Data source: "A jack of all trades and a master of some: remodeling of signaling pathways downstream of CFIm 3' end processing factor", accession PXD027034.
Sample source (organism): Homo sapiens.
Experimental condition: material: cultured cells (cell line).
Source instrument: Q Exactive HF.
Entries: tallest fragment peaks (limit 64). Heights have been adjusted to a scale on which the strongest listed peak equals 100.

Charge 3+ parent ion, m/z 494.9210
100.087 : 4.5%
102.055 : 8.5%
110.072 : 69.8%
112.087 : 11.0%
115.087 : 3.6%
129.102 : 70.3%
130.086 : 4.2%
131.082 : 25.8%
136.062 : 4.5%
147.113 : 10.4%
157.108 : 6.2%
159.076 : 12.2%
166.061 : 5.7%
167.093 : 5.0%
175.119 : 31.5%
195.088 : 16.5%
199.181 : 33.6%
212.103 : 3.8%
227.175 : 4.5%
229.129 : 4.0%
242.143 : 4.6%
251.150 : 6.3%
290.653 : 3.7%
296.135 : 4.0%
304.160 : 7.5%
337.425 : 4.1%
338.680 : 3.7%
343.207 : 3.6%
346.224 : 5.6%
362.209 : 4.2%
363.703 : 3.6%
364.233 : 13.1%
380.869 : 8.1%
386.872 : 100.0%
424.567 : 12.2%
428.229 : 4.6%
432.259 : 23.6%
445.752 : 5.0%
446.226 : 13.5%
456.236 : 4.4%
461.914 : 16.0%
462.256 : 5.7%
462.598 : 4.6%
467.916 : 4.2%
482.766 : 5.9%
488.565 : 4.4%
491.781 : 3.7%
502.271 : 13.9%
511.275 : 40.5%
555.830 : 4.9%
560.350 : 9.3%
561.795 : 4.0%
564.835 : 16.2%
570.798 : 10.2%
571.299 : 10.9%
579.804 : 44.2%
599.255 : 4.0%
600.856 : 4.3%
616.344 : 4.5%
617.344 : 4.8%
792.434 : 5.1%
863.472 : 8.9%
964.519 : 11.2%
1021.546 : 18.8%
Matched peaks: 110.072 (Imm-H), 579.804 (y10-H3PO4++), 511.275 (y9-H3PO4++), 199.181 (a2), 175.119 (y1), 131.082 (int(GT-CO)), 432.259 (y3), 1021.546 (y9-H3PO4), 195.088 (int(HG)), 364.233 (b3), 159.076 (int(GT)), 964.519 (y8-H3PO4), 112.087 (Imm-R-NH3), 560.350 (y4), 863.472 (y7-H3PO4), 102.055 (Imm-E), 304.160 (y2), 251.150 (int(IH)), 157.108 (y1-H2O), 482.766 (y8-H3PO4++), 462.256 (prec-H3PO4+++), 346.224 (b3-H2O), 792.434 (y6-H3PO4), 167.093 (int(HG-CO)), 462.598 (prec-H3PO4+++ isotope), 227.175 (b2), 362.209 (y5++), 296.135 (int(HGT))
Top hit: IIHGTAS(+79.97)YKKER (prob. 95%) or IIHGT(+79.97)ASYKKER (prob. 5%)
Same sequence; the site is what is uncertain.
Modified residues: phosphorylation on S7 | Bond coverage: 7 of 11 | From protein: Ensconsin (MAP7, Q14244) | Residues: 287-298 | Order taken from the database: G4-S7